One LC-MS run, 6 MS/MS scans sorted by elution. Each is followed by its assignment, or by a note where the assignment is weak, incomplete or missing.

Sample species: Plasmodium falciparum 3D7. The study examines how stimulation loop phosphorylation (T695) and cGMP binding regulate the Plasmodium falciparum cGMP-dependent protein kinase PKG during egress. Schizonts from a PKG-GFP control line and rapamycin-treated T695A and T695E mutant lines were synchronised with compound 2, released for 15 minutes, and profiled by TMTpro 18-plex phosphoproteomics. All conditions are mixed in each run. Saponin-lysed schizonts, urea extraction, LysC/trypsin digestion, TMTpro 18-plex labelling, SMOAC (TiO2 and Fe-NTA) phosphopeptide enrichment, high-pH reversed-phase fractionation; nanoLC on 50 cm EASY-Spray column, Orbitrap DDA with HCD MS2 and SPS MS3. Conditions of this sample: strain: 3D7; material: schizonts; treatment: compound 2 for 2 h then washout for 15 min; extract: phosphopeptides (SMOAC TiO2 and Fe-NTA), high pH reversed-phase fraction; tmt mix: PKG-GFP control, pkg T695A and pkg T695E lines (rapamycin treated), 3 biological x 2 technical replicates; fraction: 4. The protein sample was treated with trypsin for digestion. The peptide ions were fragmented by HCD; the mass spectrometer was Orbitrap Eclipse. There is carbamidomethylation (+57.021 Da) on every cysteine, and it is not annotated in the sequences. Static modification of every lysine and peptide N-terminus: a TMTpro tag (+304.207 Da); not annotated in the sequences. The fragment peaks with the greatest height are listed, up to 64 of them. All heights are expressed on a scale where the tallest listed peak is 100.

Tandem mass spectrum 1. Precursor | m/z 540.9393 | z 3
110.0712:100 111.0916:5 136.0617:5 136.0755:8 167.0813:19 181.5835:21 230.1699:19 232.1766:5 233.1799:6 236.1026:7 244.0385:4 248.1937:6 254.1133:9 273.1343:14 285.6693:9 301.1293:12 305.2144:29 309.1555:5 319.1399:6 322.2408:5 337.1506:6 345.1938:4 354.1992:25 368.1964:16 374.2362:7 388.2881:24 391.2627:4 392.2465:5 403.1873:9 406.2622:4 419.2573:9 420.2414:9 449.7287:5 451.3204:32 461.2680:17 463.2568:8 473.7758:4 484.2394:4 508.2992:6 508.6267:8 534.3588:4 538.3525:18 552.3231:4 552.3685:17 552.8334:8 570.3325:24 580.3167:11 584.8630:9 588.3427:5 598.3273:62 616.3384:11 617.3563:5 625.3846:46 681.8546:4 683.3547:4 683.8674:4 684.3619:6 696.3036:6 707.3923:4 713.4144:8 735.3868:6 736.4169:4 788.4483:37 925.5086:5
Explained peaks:
  110.07 H immonium
  136.08 Y immonium
  273.13 int. HY-CO
  301.13 int. HY
  305.21 intact tag
  368.20 b4-H3PO4^2
  392.25 b1
  449.73 b5-H3PO4^2
  451.32 y1
  461.27 b2-H3PO4
  463.26 y5^2
  538.35 y2
  598.33 b3-H3PO4
  625.38 y3
  696.30 b3
  735.39 b4-H3PO4
  788.45 y4
  925.51 y5
Sequence: SS(ph)HHYSSK 0.90 / S(ph)SHHYSSK 0.10
Calculated mass: 1619.7954 Da
Precursor error: +0.4 ppm

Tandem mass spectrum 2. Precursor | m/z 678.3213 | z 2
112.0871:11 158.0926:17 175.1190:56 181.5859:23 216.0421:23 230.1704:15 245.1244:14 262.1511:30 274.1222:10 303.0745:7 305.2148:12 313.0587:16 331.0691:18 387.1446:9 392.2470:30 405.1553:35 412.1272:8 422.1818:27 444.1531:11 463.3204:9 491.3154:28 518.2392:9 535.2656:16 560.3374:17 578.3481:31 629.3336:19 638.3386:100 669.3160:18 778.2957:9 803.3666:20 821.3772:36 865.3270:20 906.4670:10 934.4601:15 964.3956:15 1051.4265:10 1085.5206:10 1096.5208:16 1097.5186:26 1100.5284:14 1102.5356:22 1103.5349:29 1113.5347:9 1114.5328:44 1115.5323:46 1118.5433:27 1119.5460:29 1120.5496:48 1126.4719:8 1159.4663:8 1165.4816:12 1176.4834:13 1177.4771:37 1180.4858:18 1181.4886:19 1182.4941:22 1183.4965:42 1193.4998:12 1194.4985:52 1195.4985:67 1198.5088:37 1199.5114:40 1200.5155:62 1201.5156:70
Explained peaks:
  112.09 R-NH3 immonium
  158.09 y1-NH3
  175.12 y1
  216.04 Y(ph) immonium
  245.12 y2-NH3
  262.15 y2
  305.21 intact tag
  392.25 b1
  405.16 y3-NH3
  422.18 y3
  444.15 int. SY(ph)I
  463.32 a2
  491.32 b2
  518.24 y4-NH3
  535.27 y4
  560.34 b3-H2O
  578.35 b3
  629.33 precursor-H3PO4^2
  669.32 precursor-H2O^2
  778.30 y5
  803.37 b4-H2O
  821.38 b4
  865.33 y6
  906.47 a5
  934.46 b5
  964.40 y7
Sequence: SVSY(ph)ICSR 0.99
Calculated mass: 1354.6277 Da
Precursor error: +0.3 ppm

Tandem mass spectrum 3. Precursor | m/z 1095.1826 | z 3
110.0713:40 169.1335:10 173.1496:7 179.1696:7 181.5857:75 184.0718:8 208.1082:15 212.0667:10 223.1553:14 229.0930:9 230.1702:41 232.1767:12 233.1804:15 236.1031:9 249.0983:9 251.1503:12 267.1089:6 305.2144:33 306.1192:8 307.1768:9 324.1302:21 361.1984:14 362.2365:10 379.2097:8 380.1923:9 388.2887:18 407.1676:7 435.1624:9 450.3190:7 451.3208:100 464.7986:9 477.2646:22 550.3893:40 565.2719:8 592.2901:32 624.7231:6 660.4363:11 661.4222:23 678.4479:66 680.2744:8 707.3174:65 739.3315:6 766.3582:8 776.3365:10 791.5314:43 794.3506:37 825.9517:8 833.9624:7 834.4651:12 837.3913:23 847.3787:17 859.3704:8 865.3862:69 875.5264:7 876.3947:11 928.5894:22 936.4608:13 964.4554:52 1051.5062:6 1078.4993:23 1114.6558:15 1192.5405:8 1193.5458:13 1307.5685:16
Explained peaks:
  110.07 H immonium
  223.16 int. HI-CO
  229.09 int. NN
  249.10 int. EH-H2O
  251.15 int. HI
  267.11 int. EH
  305.21 intact tag
  306.12 int. GEH-H2O
  324.13 int. GEH
  362.24 b1
  379.21 int. HIQ
  380.19 int. EHI
  451.32 y1
  464.80 y5^2
  477.26 b2
  550.39 y2
  592.29 b3
  660.44 y3-H2O
  661.42 y3-NH3
  678.45 y3
  707.32 b4
  766.36 a5
  776.34 b5-H2O
  791.53 y4
  794.35 b5
  833.96 y12^2
  834.47 y12^2 13C
  837.39 a6
  847.38 b6-H2O
  865.39 b6
  928.59 y5
  936.46 a7
  964.46 b7
  1078.50 b8
  1114.66 y7
  1192.54 b9
Sequence: GDDDSAVNNNGSS(ph)PVNNQGEHIQVK 0.80 / GDDDSAVNNNGS(ph)SPVNNQGEHIQVK 0.20

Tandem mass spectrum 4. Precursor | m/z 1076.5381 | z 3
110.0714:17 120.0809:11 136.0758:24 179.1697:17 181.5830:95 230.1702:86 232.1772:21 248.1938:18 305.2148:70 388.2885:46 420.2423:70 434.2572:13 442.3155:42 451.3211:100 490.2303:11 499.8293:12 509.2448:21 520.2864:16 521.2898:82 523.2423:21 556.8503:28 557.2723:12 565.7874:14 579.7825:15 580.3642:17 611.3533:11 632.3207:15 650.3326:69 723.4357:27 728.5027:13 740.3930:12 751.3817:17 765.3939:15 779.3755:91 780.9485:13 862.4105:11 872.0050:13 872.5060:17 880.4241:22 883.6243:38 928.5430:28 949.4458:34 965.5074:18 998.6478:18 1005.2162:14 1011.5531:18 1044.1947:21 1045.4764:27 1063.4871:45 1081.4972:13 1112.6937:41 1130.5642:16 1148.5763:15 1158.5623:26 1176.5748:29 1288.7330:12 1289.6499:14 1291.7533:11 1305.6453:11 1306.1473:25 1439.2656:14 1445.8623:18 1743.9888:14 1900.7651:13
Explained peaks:
  136.08 Y immonium
  305.21 intact tag
  420.24 b1
  442.32 y2^2
  451.32 y1
  499.83 y3^2
  521.29 b2
  556.85 y4^2
  632.32 b3-H2O
  650.33 b3
  723.44 y7^2
  751.38 a4
  779.38 b4
  780.95 y8^2
  862.41 b5-H2O
  872.01 y10-H3PO4^2
  872.51 y10-H3PO4^2 13C
  880.42 b5
  883.62 y2
  928.54 y11-H3PO4^2
  949.45 b6-H3PO4
  998.65 y3
  1063.49 b7-H3PO4
  1112.69 y4
  1176.57 b8-H3PO4
  1289.65 y16^2
  1445.86 y7
Sequence: DTEETS(ph)NIILS(ph)DGYINDKK 0.98
Calculated mass: 3226.5869 Da
Precursor error: +1.7 ppm

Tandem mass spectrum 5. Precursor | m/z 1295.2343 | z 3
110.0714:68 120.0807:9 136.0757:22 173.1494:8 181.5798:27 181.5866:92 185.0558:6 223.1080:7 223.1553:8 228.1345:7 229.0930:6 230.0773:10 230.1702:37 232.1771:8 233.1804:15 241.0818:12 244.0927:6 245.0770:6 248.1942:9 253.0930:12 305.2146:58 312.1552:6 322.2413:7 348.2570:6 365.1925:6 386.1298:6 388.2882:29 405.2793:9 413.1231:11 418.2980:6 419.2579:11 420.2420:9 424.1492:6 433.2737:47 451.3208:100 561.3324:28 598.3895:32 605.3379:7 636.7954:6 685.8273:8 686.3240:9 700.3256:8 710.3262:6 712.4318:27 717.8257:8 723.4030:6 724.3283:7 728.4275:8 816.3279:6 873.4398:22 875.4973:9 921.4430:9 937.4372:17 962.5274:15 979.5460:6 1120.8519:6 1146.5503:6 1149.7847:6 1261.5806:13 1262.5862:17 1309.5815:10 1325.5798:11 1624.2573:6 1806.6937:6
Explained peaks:
  110.07 H immonium
  120.08 F immonium
  136.08 Y immonium
  228.13 int. IN
  229.09 int. NN
  230.08 int. ND
  245.08 int. ED
  253.09 int. DH
  305.21 intact tag
  365.19 int. HIN
  405.28 a1
  413.12 int. CDH
  433.27 b1
  451.32 y1
  561.33 b2
  598.39 y2
  710.33 y9-NH3^2
  712.43 y3
  873.44 b5-CH4SO
  875.50 y4
  937.44 b5
  962.53 y5
  1146.55 b7-CH4SO
  1261.58 b8-CH4SO
  1262.59 precursor-H3PO4^3
  1325.58 b8
Sequence: QQM(ox)NDICDHINS(ph)DSFIEDNNMSYNFK 0.65 / QQMNDICDHINS(ph)DSFIEDNNM(ox)SYNFK 0.10 / QQMNDICDHINSDS(ph)FIEDNNM(ox)SYNFK 0.10

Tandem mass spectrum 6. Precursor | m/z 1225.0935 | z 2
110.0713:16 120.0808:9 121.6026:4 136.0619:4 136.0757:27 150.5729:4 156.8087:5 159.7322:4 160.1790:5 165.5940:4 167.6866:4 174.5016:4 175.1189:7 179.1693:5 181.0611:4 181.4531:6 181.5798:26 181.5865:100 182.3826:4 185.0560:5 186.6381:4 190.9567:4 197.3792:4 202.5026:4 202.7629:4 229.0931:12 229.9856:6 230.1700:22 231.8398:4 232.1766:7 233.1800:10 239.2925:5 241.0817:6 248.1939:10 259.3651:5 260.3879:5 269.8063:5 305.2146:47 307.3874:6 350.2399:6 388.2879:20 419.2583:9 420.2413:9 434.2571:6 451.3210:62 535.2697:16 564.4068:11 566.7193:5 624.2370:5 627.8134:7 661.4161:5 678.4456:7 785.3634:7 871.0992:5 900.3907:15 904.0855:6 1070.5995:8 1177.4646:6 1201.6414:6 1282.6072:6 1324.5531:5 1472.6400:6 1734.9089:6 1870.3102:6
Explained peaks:
  136.08 Y immonium
  305.21 intact tag
  420.24 b1
  451.32 y1
  535.27 b2
  564.41 y2
  661.42 y3-NH3
  678.45 y3
  785.36 b4
  900.39 b5
  1282.61 b9-H3PO4
Sequence: DDSYDSLS(ph)INNYNLK 0.45 / DDSYDS(ph)LSINNYNLK 0.45 / DDSYDSLSINNY(ph)NLK 0.05